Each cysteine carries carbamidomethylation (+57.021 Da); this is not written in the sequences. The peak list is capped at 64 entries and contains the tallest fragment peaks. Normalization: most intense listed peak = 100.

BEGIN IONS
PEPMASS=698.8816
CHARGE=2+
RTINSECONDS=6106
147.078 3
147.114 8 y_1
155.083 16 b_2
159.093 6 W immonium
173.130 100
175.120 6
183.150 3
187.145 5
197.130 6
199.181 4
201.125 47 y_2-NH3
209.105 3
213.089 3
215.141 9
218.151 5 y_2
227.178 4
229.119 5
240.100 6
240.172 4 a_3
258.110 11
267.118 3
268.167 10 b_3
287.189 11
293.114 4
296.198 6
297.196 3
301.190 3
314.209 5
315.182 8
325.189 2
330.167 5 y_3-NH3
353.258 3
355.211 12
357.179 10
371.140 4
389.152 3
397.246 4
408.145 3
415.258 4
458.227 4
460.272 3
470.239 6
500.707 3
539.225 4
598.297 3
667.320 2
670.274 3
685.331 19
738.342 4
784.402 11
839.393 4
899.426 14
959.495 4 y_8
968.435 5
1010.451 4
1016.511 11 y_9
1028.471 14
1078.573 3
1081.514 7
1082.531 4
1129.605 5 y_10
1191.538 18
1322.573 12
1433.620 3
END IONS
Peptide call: GPIIGPDTWLEAK
Confidence: secure
Modified residues: none; Formula: C65H101N15O19; Theoretical neutral mass: 1395.7398 Da; Explained intensity: 23%; Bond coverage: 6 of 12; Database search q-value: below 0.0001; Taxon: Bombyx mori; Observed mass: 1395.749 Da; Order not fixed by the main ion series: G1-P2, P6-E11
Probable co-eluting peptide: SLLTVEQMYEDVSQDHAK (3+, m/z 698.34): 314.209: b_3, 355.211: y_3, 415.258: b_4, 470.239: y_4, 598.297: y_5, 685.331: y_6, 784.402: y_7, 899.426: y_8, 1028.471: y_9, 1191.538: y_10, 1322.573: y_11

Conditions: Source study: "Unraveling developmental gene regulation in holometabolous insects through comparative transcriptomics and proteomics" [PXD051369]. Organism(s): Bombyx mori. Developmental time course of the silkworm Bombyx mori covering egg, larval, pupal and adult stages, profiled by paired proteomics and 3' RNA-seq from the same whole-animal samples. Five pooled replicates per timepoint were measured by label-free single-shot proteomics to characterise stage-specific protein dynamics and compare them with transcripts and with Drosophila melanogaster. Conditions of this sample: material: whole animal; time: egg, freshly laid (white); stage: egg. enzyme=trypsin. The fragmentation method was HCD, and the measurements were made on Orbitrap Exploris 480.